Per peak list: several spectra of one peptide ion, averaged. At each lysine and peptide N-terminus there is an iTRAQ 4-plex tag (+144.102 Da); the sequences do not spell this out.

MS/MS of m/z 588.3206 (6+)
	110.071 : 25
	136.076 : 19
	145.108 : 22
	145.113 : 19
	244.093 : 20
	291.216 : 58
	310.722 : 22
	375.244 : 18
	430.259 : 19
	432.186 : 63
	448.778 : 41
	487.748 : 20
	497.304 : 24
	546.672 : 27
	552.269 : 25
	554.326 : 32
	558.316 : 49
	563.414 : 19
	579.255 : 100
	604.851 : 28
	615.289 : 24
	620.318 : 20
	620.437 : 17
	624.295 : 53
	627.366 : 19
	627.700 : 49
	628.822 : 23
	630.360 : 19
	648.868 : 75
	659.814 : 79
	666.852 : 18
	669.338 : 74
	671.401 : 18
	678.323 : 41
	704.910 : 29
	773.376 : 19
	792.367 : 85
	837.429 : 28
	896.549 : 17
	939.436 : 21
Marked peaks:
- 291.216: y1
- 563.414: y2
- 620.437: y3
- 310.722: y3(2+)
- 375.244: y4(2+)
- 896.549: y5
- 448.778: y5(2+)
- 546.672: y10(3+)
- 627.700: y12(3+)
- 669.338: b4
- 837.429: b6
- 487.748: b7(2+)
- 552.269: b8(2+)
- 624.295: b10(2+)
- 659.814: b11(2+)
- 773.376: b13(2+)
- 615.289: b10-18(2+)
- 244.093: NE internal
- 579.255: PAHESG internal
- 110.071: imm. H
- 136.076: imm. Y
- 145.108: whole tag
Candidate: VYFDPAHESGAINVNEIKENIFEGKK
Estimated confidence: near certain
Mods: only the fixed ones
Molecular formula: C149[13C]12H250N38[15N]4O46
Residues the ladder does not order: V1-D4, P5-A6, S9-G10, I12-N13, N15-E16, I17-I21

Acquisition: The biological source of the sample is Plasmodium falciparum. The fragmentation method was HCD.